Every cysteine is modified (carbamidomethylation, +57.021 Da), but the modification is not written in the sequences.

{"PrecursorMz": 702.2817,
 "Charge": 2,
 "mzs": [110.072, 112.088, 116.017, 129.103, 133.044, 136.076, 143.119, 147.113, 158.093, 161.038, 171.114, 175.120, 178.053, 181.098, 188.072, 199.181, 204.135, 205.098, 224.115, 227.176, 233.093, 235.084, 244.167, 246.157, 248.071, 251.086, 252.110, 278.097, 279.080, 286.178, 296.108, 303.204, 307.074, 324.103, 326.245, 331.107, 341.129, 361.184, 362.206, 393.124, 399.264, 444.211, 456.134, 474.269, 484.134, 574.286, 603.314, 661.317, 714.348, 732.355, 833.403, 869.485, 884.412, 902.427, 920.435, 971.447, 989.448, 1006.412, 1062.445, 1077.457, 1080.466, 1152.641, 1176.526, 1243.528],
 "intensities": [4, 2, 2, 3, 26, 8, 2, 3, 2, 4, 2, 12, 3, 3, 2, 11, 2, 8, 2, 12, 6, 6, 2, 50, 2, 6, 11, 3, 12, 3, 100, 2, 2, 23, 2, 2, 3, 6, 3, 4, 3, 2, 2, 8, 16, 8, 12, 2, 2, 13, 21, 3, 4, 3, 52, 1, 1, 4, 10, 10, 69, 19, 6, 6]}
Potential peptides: {"CYCSTEELDAR": "99%"}
Molecular formula: C55H86N16O23S2; Error: -0.3 ppm; Matched intensity: 68%; Protein: Glutamate--tRNA ligase (gltX, A0ABY3YZH6); Location: 110-120
Ions assigned: R-NH3 immonium at 112.088, a1 at 133.044, Y immonium at 136.076, y1-NH3 at 158.093, y1 at 175.120, y2 at 246.157, internal-CS at 248.071, a2 at 296.108, b2 at 324.103, y3 at 361.184, a3 at 456.134, y4 at 474.269, b3 at 484.134, y5 at 603.314, y6-H2O at 714.348, y6 at 732.355, y7 at 833.403, y8-H2O at 902.427, y8 at 920.435, y9 at 1080.466, y10 at 1243.528

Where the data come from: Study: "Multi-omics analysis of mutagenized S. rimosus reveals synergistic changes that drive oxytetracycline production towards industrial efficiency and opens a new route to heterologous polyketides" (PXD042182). Sample organism: Streptomyces rimosus subsp. rimosus. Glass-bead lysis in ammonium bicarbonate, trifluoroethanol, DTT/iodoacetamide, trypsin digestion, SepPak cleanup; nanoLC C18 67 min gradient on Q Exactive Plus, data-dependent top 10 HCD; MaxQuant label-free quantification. The sample: material: cells. Cleaved with trypsin. These are deconvoluted peaks, so an ion of higher charge, the precursor included, can appear at its 1+ m/z.